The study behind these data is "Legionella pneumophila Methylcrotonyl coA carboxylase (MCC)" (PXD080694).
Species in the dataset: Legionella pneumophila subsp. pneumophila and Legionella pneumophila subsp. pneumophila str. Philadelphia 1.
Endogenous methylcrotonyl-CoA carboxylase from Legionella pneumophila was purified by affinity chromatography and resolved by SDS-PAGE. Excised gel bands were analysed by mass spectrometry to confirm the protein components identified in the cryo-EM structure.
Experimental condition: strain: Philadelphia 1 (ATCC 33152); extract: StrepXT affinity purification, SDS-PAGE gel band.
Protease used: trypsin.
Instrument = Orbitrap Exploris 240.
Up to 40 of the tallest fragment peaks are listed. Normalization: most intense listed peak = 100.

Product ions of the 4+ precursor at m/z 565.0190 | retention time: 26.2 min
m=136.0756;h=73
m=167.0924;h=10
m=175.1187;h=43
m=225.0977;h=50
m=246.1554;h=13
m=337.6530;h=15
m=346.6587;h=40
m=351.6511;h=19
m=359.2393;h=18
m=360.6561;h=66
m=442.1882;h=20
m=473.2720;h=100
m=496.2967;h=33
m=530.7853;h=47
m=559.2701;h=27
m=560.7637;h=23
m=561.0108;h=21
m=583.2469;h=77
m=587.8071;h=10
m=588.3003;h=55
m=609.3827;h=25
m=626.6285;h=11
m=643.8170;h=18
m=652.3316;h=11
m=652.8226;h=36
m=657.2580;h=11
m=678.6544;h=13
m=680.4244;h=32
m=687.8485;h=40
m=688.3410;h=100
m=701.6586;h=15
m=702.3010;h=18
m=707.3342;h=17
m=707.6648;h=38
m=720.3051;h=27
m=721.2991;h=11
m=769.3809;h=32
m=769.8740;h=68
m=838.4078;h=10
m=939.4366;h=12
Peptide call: HSGVSDHYAENDAH(cam)ALHLAR
Match confidence: 0.70
Interpreted peaks:
* 136.0756 = immonium Y
* 175.1187 = y1
* 225.0977 = b2
* 246.1554 = y2
* 351.6511 = b7-H2O++
* 359.2393 = y3
* 360.6561 = b7++
* 442.1882 = b8++
* 473.2720 = y8++
* 496.2967 = y4
* 530.7853 = y9++
* 560.7637 = p-NH3++++
* 561.0108 = p-NH3++++ 13C
* 583.2469 = b6
* 587.8071 = y10++
* 609.3827 = y5
* 643.8170 = y11-NH3++
* 652.3316 = y11++
* 680.4244 = y6
* 687.8485 = y12++
* 702.3010 = b7-H2O
* 707.3342 = y19+++
* 707.6648 = y19+++ 13C
* 720.3051 = b7
* 769.3809 = y13++